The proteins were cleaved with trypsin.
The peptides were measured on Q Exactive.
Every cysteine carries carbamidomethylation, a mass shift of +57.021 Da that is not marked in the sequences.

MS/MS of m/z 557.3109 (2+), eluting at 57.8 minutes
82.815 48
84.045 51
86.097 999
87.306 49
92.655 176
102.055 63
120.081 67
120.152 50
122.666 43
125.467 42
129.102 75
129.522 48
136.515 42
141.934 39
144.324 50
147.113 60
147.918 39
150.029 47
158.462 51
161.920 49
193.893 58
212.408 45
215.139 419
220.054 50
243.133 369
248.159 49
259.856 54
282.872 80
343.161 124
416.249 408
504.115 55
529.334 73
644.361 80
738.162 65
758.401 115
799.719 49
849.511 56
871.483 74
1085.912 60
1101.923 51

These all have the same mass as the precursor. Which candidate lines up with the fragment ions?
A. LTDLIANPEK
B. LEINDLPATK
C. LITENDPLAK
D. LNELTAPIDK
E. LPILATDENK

B, that is, LEINDLPATK.

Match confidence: 0.99
Explained peaks: 84.045 [immonium E-H2O] | 86.097 [immonium L/I] | 102.055 [immonium E] | 129.102 [y1-H2O] | 147.113 [y1] | 215.139 [a2] | 243.133 [b2] | 248.159 [y2] | 343.161 [internal IND] | 416.249 [y4] | 529.334 [y5] | 644.361 [y6] | 758.401 [y7] | 871.483 [y8]